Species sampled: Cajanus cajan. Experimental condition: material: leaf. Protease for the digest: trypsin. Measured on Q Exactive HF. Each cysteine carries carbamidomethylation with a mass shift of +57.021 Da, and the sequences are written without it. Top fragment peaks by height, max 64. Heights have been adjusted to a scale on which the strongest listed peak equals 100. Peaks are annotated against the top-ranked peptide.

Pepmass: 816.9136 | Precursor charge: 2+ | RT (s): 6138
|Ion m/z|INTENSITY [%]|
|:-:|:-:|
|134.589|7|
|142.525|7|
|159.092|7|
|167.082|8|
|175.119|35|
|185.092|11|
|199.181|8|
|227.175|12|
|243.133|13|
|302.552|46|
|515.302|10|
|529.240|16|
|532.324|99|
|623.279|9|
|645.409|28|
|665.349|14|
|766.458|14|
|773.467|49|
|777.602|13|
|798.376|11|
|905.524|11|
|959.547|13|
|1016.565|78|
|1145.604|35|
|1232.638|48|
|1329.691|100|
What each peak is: 175.12 -> y1 +R, 532.32 -> y4 +PLF, 645.41 -> y5 +I, 773.47 -> y6 +Q, 959.55 -> y7 +W, 1016.57 -> y8 +G, 1145.60 -> y9 +E, 1232.64 -> y10 +S, 1329.69 -> y11 +P, 665.35 -> y11++, 515.30 -> y4-NH3, 167.08 -> internal PS-H2O, 185.09 -> internal PS, 159.09 -> imm(W)
Proposed sequence: ATMPSEGWQIPLFR [99%]
Mods: none
Elemental formula: C75H113N19O20S
Share of listed intensity explained: 76%
Cleavages seen: 9 of 13
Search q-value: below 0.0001
From protein: Mannosylglycoprotein endo-beta-mannosidase (KK1_007012, A0A151U4W1)
Protein's organism: Cajanus cajan
Observed mass: 1631.813 Da
Order taken from the database: A1-M3, P11-F13